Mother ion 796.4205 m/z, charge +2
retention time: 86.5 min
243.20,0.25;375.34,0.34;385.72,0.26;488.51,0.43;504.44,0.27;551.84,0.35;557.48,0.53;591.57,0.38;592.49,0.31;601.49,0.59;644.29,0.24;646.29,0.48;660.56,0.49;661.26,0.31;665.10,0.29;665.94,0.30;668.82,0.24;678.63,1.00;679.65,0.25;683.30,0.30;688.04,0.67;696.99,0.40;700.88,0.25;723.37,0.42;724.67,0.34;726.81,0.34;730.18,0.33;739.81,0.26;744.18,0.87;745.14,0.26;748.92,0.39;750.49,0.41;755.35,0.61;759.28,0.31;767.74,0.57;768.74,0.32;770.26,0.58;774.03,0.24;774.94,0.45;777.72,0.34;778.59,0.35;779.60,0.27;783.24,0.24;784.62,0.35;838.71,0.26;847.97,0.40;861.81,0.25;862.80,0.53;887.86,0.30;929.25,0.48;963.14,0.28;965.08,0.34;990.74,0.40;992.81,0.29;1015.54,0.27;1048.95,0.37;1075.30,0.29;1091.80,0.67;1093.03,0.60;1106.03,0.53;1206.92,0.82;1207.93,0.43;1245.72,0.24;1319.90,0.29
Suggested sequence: SGVGQDGSLLSSPFLK [80%]; alternatively LEEDPVTKERTFK [10%]
Assignments for the leading candidate: {"y2-NH3+": 243.20, "y4+": 504.44, "y5+": 591.57, "b7+": 601.49, "y6+": 678.63, "y6+ M+1": 679.65, "y14++": 724.67, "y10+": 1048.95}

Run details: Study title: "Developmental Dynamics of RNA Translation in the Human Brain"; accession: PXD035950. Sampled organism(s): Homo sapiens. Sample conditions: material: neurons. Protein digestion was performed with trypsin. Instrument = LTQ Orbitrap Velos; fragmentation = CID. Expect fragment mass errors of up to 0.5 m/z.